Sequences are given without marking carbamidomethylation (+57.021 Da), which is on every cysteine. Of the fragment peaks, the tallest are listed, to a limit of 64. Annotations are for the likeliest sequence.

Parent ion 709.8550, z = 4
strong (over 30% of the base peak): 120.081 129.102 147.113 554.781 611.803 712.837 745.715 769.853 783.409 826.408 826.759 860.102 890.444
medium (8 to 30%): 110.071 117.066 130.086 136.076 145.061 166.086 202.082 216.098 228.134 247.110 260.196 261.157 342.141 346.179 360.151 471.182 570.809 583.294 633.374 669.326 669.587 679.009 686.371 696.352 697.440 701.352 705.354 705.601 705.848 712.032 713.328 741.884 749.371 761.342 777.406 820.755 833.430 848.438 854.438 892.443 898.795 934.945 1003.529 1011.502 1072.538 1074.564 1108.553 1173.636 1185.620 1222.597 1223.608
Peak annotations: a2 117.066, y1-H2O 129.102, y1-NH3 130.086, imm Y 136.076, b2 145.061, y1 147.113, internal-SN 202.082, internal-NT 216.098, internal-NI 228.134, y2 261.157, b4-H2O 342.141, b4 360.151, b5-H2O 471.182, y9++ 554.781, y10++ 583.294, y11++ 611.803, y18+++ 679.009, p-H2O++++ 705.354, p-NH3++++ 705.601, p-NH3++++ M+1 705.848, y19+++ 712.032, y13++ 712.837, b14-NH3++ 741.884, y20+++ 745.715, y6 749.371, y14-NH3++ 761.342, y14++ 769.853, y21+++ 783.409, y7 848.438, y23+++ 860.102, y8 1011.502, b10 1072.538, y9 1108.553, b11 1185.620, y11 1222.597, y11 M+1 1223.608
Possible sequences:
- GSNTELTVRNIINSDGGPYVCRATNK (very high)
Mods: only the fixed ones
Monoisotopic mass: 2835.3934 Da
Bond coverage: 19 of 25
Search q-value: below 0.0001
Protein match: Neural cell adhesion molecule 2 (NCAM2, O15394)
Neutral mass: 2835.391 Da

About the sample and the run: This sample is of Homo sapiens origin. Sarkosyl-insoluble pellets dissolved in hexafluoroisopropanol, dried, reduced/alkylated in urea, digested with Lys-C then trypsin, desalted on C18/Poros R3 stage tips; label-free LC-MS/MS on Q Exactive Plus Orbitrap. The sample: material: brain; extract: sarkosyl-insoluble fraction; clinical group: Parkinson's disease; method: label-free LC-MS/MS, Q Exactive Plus. The proteins underwent trypsin digestion. The fragmentation method was HCD.